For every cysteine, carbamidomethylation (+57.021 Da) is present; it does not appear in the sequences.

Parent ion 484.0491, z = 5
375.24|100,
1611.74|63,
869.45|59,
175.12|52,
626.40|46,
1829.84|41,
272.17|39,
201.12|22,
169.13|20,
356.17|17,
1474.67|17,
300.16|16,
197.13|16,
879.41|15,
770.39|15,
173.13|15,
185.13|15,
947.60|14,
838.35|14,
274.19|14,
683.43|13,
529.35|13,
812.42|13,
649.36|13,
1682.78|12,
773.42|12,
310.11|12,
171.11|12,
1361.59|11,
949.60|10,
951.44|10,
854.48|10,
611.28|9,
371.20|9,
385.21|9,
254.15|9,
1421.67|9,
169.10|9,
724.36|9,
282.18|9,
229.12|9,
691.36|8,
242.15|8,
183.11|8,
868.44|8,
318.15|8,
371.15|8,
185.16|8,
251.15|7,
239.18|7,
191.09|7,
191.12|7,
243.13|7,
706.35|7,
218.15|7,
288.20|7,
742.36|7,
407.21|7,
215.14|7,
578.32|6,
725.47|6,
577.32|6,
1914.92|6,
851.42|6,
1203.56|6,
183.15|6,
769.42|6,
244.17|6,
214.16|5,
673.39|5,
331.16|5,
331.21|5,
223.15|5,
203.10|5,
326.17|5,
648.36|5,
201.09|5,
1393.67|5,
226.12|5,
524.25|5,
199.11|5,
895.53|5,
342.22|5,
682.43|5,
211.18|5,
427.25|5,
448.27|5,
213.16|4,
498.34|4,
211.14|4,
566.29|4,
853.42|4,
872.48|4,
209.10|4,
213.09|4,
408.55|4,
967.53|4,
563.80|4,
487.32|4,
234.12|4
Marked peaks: 375.24 y3, 175.12 y1, 1829.84 b16, 356.17 b3, 300.16 int(IDA), 879.41 b8, 274.19 y2, 310.11 int(HGD), 385.21 int(GDIV), 1421.67 b12, 191.12 a2, 742.36 b7, 851.42 a8, 1393.67 a12
Match: FAHIDASHLYEHVHGDIVTVR (90%)
PTMs: none | Elemental formula: C109H162N32O31 | Matched intensity: 27% | Backbone bonds with an ion: 8 of 20 | Precursor neutral mass: 2415.209 Da

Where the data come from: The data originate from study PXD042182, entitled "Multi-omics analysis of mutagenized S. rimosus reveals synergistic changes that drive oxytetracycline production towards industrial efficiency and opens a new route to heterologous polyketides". The sample was obtained from Streptomyces rimosus subsp. rimosus. Conditions of this sample: material: cells. Digestion enzyme: trypsin. Mass spectrometer used: Q Exactive HF. Processing: isotope clusters collapsed and converted to charge 1; other peaks left as measured.